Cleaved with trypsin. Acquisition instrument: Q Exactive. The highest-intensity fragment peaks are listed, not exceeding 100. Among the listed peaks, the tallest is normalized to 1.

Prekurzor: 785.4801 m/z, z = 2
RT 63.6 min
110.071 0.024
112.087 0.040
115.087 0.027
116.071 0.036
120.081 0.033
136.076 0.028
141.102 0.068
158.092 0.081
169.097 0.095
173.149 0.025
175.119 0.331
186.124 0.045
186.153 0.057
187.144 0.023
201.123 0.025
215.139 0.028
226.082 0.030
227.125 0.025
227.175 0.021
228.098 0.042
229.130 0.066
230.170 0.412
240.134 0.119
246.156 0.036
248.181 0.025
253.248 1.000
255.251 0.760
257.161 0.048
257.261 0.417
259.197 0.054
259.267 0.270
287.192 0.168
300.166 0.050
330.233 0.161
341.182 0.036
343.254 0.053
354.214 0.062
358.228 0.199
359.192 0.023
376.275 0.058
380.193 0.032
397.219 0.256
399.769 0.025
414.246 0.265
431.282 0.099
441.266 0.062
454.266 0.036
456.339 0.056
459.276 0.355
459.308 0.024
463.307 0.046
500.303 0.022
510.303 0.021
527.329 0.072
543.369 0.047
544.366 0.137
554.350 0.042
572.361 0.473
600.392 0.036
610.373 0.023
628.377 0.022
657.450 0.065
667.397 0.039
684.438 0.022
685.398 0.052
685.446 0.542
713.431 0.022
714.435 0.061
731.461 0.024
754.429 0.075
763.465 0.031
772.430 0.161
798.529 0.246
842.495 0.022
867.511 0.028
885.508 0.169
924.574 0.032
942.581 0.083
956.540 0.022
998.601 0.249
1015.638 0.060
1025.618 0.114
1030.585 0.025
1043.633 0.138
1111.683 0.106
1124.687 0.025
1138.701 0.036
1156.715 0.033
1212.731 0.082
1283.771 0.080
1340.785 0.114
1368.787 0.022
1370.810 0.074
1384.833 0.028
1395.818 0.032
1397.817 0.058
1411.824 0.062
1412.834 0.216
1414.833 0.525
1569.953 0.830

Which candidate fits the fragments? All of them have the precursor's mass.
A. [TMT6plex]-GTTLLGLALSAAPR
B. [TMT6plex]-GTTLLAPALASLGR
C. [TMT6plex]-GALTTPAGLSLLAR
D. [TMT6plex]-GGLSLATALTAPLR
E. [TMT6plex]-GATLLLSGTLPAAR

It's E: [TMT6plex]-GATLLLSGTLPAAR.

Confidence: 0.99
Peak annotations: imm R-NH3 = 112.09, int PA-CO = 141.10, y1-NH3 = 158.09, int PA = 169.10, y1 = 175.12, int TL-CO = 187.14, int LS = 201.12, int TL = 215.14, int LL = 227.18, y2-NH3 = 229.13, whole tag = 230.17, int PAA = 240.13, y2 = 246.16, a1 = 259.20, b1 = 287.19, y3-NH3 = 300.17, a2 = 330.23, b2 = 358.23, int LSGT = 359.19, y4-NH3 = 397.22, y4 = 414.25, a3 = 431.28, b3-H2O = 441.27, b3 = 459.28, y5-NH3 = 510.30, y5 = 527.33, a4 = 544.37, b4-H2O = 554.35, b4 = 572.36, y6-H2O = 610.37, y6 = 628.38, a5 = 657.45, y7 = 685.40, b5 = 685.45, y8 = 772.43, b6 = 798.53, y9-H2O = 867.51, y9 = 885.51, b8-H2O = 924.57, b8 = 942.58, y10 = 998.60, a9 = 1015.64, b9-H2O = 1025.62, b9 = 1043.63, y11 = 1111.68, b10-H2O = 1138.70, b10 = 1156.72, y12 = 1212.73, y13 = 1283.77, p = 1569.95